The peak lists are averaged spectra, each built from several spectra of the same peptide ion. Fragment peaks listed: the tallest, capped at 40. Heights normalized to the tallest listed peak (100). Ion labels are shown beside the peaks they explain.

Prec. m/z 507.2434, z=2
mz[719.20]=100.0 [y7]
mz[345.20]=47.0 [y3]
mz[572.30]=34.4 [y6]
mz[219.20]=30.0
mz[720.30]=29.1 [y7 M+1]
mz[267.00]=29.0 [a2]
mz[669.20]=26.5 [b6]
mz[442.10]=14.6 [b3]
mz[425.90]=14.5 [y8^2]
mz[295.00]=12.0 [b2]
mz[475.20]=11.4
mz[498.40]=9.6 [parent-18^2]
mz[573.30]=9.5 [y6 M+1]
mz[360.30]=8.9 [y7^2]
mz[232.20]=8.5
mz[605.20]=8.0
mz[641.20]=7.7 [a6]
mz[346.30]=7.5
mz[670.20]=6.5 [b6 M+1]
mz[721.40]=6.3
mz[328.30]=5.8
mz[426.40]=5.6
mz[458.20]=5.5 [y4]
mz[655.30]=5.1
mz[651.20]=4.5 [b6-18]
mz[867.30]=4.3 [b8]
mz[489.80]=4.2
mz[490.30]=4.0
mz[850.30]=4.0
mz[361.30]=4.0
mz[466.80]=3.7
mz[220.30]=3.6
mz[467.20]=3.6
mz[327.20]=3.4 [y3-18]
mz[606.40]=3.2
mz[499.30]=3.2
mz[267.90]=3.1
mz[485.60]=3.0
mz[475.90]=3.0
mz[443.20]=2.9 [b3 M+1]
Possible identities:
1. YMM[+15.9949]GGIPTK: confident
Molecular formula: C44H72N10O13S2
Calculated mass: 1012.4722 Da
Share of listed intensity explained: 74%
Taxon: Escherichia coli
Residues the ladder does not order: P7-T8

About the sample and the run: Sample: Escherichia coli. Fragmentation mode: CID. MS2 resolution: low (0.5 m/z tolerance).